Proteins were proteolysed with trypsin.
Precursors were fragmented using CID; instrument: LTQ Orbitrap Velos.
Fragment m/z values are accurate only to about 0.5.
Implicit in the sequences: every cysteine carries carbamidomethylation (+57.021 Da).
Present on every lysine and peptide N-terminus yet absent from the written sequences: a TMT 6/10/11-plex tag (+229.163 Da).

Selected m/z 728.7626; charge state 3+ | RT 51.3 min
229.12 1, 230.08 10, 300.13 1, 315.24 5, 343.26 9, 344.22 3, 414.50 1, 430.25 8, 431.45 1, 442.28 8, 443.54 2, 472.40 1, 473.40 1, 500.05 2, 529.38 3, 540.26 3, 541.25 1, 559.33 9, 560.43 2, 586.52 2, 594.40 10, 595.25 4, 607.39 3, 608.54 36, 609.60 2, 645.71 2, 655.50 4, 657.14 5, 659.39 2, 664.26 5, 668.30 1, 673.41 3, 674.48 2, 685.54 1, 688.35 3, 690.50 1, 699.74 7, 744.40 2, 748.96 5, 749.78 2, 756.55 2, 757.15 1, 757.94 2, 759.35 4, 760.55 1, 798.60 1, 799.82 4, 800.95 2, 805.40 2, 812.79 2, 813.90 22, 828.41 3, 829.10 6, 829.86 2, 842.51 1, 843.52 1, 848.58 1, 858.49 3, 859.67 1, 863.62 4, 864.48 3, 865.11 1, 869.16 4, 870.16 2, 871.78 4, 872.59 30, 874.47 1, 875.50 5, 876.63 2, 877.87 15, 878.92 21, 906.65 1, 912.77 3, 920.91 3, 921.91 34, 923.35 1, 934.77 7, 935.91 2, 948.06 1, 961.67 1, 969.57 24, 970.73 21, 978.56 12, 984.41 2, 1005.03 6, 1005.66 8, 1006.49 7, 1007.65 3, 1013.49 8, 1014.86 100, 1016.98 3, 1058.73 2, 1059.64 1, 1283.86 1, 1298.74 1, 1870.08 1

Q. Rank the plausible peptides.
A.
#1 LVSGSANKPLAEEIAAR [firm, 99%]

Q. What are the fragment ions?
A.
b8(2+) 608.54
y16(2+) 921.91
y8 872.59
y9 969.57
b12(2+) 813.90
b13(2+) 877.87
y5 559.33
b1 343.26
y4 430.25
b2 442.28
b16(2+) 1005.66
b14(2+) 934.77
b9(2+) 657.14
a1 315.24
b11(2+) 748.96
y7 759.35
b13-18(2+) 869.16
y13(2+) 799.82
b5 673.41
y14(2+) 828.41
y6 688.35
b3 529.38
b7 858.49
y5+i 560.43
y12(2+) 756.55
b5+i 674.48
y4+i 431.45
b7+i 859.67
y7+i 760.55

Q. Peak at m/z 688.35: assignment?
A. Peak at m/z 688.35, assigned y6: the last 6 residues (EEIAAR), charge 1+.

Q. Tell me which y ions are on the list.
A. y4, y5, y6, y7, y8, y9, y12, y13, y14 and y16.